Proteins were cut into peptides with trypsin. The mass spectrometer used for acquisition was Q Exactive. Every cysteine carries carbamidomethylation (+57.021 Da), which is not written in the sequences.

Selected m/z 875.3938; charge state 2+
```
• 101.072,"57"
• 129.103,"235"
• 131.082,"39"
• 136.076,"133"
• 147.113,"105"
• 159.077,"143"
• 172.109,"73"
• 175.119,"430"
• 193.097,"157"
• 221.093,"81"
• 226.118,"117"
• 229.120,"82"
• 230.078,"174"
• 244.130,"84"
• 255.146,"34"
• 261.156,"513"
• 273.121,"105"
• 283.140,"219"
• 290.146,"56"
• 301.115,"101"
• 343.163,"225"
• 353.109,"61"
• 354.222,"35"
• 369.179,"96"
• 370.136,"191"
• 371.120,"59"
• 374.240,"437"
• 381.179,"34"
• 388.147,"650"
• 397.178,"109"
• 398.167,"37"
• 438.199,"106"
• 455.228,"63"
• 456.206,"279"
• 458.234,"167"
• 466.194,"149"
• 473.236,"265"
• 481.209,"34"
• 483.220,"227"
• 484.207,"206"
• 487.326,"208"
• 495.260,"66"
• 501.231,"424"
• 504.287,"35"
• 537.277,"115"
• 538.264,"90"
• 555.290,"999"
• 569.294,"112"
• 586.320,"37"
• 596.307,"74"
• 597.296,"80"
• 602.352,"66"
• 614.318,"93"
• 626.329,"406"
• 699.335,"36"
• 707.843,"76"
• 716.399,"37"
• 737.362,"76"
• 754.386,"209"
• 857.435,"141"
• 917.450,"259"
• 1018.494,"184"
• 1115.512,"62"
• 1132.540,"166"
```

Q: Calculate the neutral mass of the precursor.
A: Mass (neutral) 1748.773 Da, computed as (m/z − 1.00728) × 2.

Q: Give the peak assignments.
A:
- 175.119: y1
- 290.146: y2
- 458.234: y4
- 555.290: y5
- 626.329: y6
- 754.386: y7
- 917.450: y8
- 1018.494: y9
- 1132.540: y10
- 707.843: y13 2+
- 221.093: b2
- 273.121: y2-NH3
- 537.277: y5-H2O
- 538.264: y5-NH3
- 737.362: y7-NH3
- 1115.512: y10-NH3
- 699.335: y13-NH3 2+
- 193.097: a2
- 283.140: int. PGQ
- 381.179: int. PPAD
- 398.167: int. DPGQ
- 101.072: Imm-Q
- 136.076: Imm-Y

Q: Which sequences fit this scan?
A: GYDPGQNTYQAPPADR
Confidence: high, 99%

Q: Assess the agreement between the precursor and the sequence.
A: Calculated m/z 875.3950 implies an error of -1.4 ppm.